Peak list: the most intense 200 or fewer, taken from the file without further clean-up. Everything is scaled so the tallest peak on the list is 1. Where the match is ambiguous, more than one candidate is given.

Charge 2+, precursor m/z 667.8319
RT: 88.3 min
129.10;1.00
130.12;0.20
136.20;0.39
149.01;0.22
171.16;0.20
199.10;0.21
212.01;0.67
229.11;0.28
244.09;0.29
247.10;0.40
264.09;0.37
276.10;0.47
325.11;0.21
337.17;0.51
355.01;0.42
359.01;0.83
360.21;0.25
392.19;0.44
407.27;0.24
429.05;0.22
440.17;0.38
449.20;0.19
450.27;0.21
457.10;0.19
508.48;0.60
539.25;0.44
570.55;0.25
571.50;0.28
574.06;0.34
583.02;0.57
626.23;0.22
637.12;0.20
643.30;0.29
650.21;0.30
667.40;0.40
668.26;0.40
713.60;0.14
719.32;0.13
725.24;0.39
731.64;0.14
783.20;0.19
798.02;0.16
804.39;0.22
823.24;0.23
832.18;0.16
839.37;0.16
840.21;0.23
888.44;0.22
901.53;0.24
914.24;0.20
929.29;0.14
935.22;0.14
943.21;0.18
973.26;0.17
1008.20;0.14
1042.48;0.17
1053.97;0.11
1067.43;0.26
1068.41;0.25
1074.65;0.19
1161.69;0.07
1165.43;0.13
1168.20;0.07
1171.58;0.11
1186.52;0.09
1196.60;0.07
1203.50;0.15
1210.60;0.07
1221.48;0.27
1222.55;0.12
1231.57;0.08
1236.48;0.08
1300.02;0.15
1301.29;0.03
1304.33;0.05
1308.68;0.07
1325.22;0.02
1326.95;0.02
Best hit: LGPNLDWFKNM
Posterior probability: 0.99
Formula: C62H91N15O16S | Monoisotopic mass: 1333.6489 Da | Bond coverage: 8 of 10 | Precursor neutral mass: 1333.649 Da
Identified fragments: 171.16 -> b2 | 264.09 -> y2 | 392.19 -> y3 | 539.25 -> y4 | 583.02 -> y9(2+) | 725.24 -> y5 | 840.21 -> y6 | 1067.43 -> y8 | 1203.50 -> y10-18 | 1221.48 -> y10 | 1222.55 -> y10 isotope

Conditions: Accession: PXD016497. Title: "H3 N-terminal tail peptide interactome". The material is from Xenopus laevis. Experimental condition: material: egg extract; extract: biotinylated H3.3 N-terminal tail peptide pull-down, streptavidin beads. Protease for the digest: trypsin. Spectra were acquired by HCD fragmentation; the instrument was Orbitrap Fusion. Fragment m/z values are accurate only to about 0.5.